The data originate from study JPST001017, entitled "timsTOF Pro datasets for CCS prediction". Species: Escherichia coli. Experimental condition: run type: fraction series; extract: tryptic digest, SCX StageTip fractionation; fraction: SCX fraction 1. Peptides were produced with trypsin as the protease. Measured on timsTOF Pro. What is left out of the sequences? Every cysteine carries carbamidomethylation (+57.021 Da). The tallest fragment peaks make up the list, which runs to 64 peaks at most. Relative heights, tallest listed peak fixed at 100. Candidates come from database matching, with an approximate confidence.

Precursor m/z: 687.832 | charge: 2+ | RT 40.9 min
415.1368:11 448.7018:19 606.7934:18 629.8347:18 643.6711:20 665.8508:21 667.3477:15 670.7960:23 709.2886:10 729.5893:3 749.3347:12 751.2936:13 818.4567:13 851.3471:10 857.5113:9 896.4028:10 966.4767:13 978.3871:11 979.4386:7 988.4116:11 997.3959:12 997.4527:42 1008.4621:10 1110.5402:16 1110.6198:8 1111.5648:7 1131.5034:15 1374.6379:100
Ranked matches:
- YTITFSRDEDK, 90%
PTMs: none | Explained intensity: 46% | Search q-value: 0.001 | Protein match: Glucans biosynthesis protein G (mdoG, P67556) | Location: 383-393 | Measured neutral mass: 1373.649 Da
Fragment matches: 448.70 [y7++]; 749.33 [y6]; 896.40 [y7]; 966.48 [b8-H2O]; 979.44 [y8-H2O]; 997.45 [y8]; 1110.54 [y9]; 1374.64 [precursor]